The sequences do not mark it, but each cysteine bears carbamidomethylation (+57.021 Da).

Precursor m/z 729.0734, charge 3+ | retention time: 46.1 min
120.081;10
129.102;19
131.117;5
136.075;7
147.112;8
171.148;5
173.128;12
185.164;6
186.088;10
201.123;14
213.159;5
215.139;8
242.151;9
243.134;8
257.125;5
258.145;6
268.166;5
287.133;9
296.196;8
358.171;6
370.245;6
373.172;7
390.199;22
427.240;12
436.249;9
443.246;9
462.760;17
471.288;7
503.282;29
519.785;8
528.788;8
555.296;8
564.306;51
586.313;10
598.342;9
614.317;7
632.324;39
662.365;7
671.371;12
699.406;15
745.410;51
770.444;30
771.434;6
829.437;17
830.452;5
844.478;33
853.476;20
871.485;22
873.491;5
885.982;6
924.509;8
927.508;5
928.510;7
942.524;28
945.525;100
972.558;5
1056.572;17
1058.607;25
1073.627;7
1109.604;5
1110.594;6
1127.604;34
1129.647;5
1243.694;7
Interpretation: KLQTDLATANAITVLELNEK
Confidence in the match: near certain
Modified residues: none
Monoisotopic mass: 2184.2002 Da
Mass error: -0.8 ppm
Share of listed intensity explained: 87%
Backbone bonds with an ion: 16 of 19
Precursor neutral mass: 2184.198 Da
Order not fixed by the main ion series: K1-Q3, N18-E19
Peaks accounted for:
120.081;10 [?]
129.102;19 [y1-18]
131.117;5 [?]
136.075;7 [?]
147.112;8 [y1]
171.148;5 [?]
173.128;12 [int(TV-28)]
185.164;6 [int(VL-28)]
186.088;10 [int(AN)]
201.123;14 [int(TV)]
213.159;5 [int(VL)]
215.139;8 [int(IT)]
242.151;9 [int(LQ)]
243.134;8 [int(LE)]
257.125;5 [int(ANA)]
258.145;6 [y2-18]
268.166;5 [?]
287.133;9 [int(TAN)]
296.196;8 [?]
358.171;6 [int(ATAN)]
370.245;6 [b3]
373.172;7 [y3-17]
390.199;22 [y3]
427.240;12 [b8-18^2]
436.249;9 [b8^2]
443.246;9 [?]
462.760;17 [b9-18^2]
471.288;7 [b4]
503.282;29 [y4]
519.785;8 [b10-18^2]
528.788;8 [b10^2]
555.296;8 [b11-18^2]
564.306;51 [b11^2]
586.313;10 [b5]
598.342;9 [?]
614.317;7 [y5-18]
632.324;39 [y5]
662.365;7 [b13-18^2]
671.371;12 [b13^2]
699.406;15 [b6]
745.410;51 [y6]
770.444;30 [b7]
771.434;6 [?]
829.437;17 [?]
830.452;5 [?]
844.478;33 [y7]
853.476;20 [b8-18]
871.485;22 [b8]
873.491;5 [?]
885.982;6 [?]
924.509;8 [b9-18]
927.508;5 [y8-18]
928.510;7 [?]
942.524;28 [b9]
945.525;100 [y8]
972.558;5 [?]
1056.572;17 [b10]
1058.607;25 [y9]
1073.627;7 [?]
1109.604;5 [b11-18]
1110.594;6 [?]
1127.604;34 [b11]
1129.647;5 [y10]
1243.694;7 [y11]

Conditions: Experimental condition: run type: standard. Fragmentation method: HCD. Sample: chemically synthesised peptides.